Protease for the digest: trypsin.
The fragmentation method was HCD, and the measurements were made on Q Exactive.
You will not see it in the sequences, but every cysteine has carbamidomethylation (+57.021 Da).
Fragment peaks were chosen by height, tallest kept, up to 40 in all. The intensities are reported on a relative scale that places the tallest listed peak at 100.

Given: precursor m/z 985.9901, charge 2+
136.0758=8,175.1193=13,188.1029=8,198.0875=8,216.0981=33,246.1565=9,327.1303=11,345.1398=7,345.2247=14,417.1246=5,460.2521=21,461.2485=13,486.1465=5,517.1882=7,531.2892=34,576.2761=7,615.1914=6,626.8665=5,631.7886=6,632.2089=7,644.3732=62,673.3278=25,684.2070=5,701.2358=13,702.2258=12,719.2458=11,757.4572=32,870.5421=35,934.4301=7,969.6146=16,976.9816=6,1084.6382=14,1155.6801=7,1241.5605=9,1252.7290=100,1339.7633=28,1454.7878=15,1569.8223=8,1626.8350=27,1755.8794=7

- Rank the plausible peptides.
  NTEGDDSPADVLILADVAR, near certain

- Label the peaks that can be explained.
  m/z 175.1193: y1
m/z 246.1565: y2
m/z 345.2247: y3
m/z 460.2521: y4
m/z 531.2892: y5
m/z 644.3732: y6
m/z 757.4572: y7
m/z 870.5421: y8
m/z 969.6146: y9
m/z 1084.6382: y10
m/z 1155.6801: y11
m/z 1252.7290: y12
m/z 626.8665: y12++
m/z 1339.7633: y13
m/z 1454.7878: y14
m/z 1569.8223: y15
m/z 1626.8350: y16
m/z 1755.8794: y17
m/z 216.0981: b2
m/z 345.1398: b3
m/z 517.1882: b5
m/z 719.2458: b7
m/z 198.0875: b2-H2O
m/z 327.1303: b3-H2O
m/z 615.1914: b6-NH3
m/z 701.2358: b7-H2O
m/z 702.2258: b7-NH3
m/z 188.1029: a2
m/z 976.9816: precursor-H2O++
m/z 417.1246: EGDD internal

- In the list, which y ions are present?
  y1, y2, y3, y4, y5, y6, y7, y8, y9, y10, y11, y12, y13, y14, y15, y16 and y17.

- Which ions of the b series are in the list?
  b2, b3, b5 and b7.

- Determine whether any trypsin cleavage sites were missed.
  Count: 0.

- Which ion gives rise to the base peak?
  The peak at m/z 1252.7290 is the ion y12, which here means the last 12 residues (PADVLILADVAR), charge 1+.